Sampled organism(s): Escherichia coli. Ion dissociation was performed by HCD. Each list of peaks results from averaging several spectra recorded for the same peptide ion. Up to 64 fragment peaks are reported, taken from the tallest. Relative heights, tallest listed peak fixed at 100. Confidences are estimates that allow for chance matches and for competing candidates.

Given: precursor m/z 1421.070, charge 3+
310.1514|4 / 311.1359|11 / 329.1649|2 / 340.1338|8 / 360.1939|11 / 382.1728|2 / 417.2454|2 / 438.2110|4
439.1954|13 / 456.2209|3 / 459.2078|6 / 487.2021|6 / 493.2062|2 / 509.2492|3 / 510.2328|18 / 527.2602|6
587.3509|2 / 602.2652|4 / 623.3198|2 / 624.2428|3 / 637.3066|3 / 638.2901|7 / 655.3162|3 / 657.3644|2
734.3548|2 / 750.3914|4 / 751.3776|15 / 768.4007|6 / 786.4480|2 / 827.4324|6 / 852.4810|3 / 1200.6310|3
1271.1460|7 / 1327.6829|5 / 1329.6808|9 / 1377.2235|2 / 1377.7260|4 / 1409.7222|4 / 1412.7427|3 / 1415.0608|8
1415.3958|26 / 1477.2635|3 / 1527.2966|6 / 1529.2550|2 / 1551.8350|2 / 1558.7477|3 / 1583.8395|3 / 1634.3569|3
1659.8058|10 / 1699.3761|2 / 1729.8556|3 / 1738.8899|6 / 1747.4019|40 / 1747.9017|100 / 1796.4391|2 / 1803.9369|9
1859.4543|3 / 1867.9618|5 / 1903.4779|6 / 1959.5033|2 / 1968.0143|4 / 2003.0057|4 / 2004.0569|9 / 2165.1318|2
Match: QQAQAQLPETITQAVIGRPINFQGLGGDEANTQAQGILER (99%)
Calculated monoisotopic mass: 4260.1887 Da
Labelled peaks: 1747.9017 [y33^2 isotope], 1747.4019 [y33^2], 1415.3958 [precursor-NH3^3], 510.2328 [b5-NH3], 751.3776 [y14^2], 439.1954 [b4-NH3], 311.1359 [b3-NH3], 1329.6808 [y12], 1803.9369 [y34^2], 1415.0608 [precursor-H2O^3], 1271.1460 [y24^2], 638.2901 [b6-NH3], 1903.4779 [y36^2], 1738.8899 [y33-NH3^2], 527.2602 [b5], 1527.2966 [y29^2], 768.4007 [b7], 1327.6829 [y25^2], 1867.9618 [y35^2], 750.3914 [b7-H2O], 1377.7260 [y26^2 isotope], 438.2110 [b4-H2O], 310.1514 [b3-H2O], 1634.3569 [y31^2], 637.3066 [b6-H2O], 1558.7477 [y15], 1412.7427 [y27^2], 655.3162 [b6], 1859.4543 [y35-NH3^2], 1200.6310 [y11], 1729.8556 [b33-NH3^2], 509.2492 [b5-H2O], 1583.8395 [y30^2], 456.2209 [b4], 587.3509 [y5], 1377.2235 [y26^2], 786.4480 [y7], 417.2454 [y3]